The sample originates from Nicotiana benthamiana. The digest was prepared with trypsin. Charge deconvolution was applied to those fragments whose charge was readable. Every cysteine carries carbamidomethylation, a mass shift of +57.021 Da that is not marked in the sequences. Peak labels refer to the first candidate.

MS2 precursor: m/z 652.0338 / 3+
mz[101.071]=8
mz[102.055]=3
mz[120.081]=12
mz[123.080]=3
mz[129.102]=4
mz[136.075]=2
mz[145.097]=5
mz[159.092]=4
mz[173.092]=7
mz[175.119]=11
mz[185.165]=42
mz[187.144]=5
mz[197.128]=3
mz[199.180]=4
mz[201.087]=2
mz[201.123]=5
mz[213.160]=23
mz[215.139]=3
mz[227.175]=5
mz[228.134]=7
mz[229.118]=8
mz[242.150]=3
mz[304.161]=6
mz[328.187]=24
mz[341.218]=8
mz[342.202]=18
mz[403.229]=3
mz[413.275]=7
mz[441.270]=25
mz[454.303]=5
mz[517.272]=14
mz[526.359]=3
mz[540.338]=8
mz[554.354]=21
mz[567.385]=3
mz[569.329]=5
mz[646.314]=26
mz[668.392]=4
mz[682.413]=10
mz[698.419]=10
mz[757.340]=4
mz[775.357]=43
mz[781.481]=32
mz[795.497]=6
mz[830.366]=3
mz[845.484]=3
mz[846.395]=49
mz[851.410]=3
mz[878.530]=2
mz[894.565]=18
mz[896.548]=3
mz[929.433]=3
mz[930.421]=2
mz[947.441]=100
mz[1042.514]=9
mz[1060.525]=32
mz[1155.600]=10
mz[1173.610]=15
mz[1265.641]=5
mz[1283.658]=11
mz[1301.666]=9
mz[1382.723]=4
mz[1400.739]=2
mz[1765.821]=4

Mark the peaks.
{"y1": 175.119, "y2": 304.161, "y3": 403.229, "y4": 517.272, "y5": 646.314, "y6": 775.357, "y7": 846.395, "y8": 947.441, "y9": 1060.525, "y10": 1173.610, "y11": 1301.666, "y12": 1400.739, "b2": 213.160, "b3": 328.187, "b4": 441.270, "b5": 554.354, "b7": 781.481, "b8": 894.565, "y6-18": 757.340, "y8-18": 929.433, "y8-17": 930.421, "y9-18": 1042.514, "y10-18": 1155.600, "y11-18": 1283.658, "y12-18": 1382.723, "a2": 185.165, "a4": 413.275, "a5": 526.359, "internal TA-28": 145.097, "internal TA": 173.092, "internal LT-28": 187.144, "internal LT-18": 197.128, "internal IL-28": 199.180, "internal AE": 201.087, "internal DI-28": 201.123, "internal LT": 215.139, "internal IL": 227.175, "internal VQ": 228.134, "internal DI": 229.118, "internal QL": 242.150, "internal LVQ": 341.218, "internal DIL": 342.202, "internal ILVQ": 454.303, "imm. Q": 101.071, "imm. E": 102.055}

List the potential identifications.
- IVDILVQLLTAEENVER (0.99)

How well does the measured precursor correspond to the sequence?
Compared with the calculated m/z (652.0334), the error amounts to +0.7 ppm.

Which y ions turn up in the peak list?
y1, y2, y3, y4, y5, y6, y7, y8, y9, y10, y11 and y12.

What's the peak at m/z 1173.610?
The m/z 1173.610 peak is y10, meaning the last 10 residues (LLTAEENVER), charge 1+.